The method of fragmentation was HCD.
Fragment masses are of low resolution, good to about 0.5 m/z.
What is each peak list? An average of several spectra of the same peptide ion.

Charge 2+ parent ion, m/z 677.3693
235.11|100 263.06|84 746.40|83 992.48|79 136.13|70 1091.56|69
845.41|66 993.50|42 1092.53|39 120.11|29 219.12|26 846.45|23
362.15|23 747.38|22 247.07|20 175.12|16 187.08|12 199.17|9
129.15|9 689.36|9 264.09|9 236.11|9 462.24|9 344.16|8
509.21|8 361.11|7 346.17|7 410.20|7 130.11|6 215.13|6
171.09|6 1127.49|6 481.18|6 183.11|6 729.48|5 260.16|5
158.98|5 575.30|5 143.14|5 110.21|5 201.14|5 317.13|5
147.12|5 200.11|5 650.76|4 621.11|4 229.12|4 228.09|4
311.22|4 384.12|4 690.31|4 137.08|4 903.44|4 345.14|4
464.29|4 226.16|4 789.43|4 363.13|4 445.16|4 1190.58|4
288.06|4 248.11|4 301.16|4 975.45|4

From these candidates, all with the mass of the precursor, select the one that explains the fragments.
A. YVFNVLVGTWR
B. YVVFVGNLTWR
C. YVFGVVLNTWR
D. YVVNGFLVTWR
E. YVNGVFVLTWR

B = YVVFVGNLTWR. Matched b and y ions stand at 8 for A, 14 for B, 10 for C, 9 for D and 8 for E.

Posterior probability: 0.99
Annotated peaks:
imm. F 120.11
imm. W 158.98
y1 175.12
a2 235.11
b2 263.06
b3-H2O or y2-NH3 344.16
y2 361.11
b3 362.15
b3 13C 363.13
y3-NH3 445.16
y3 462.24
a4 481.18
b4 509.21
y4 575.30
y5 689.36
y5 13C 690.31
y6 746.40
y6 13C 747.38
y7 845.41
y7 13C 846.45
y8 992.48
y9 1091.56
y9 13C 1092.53
y10 1190.58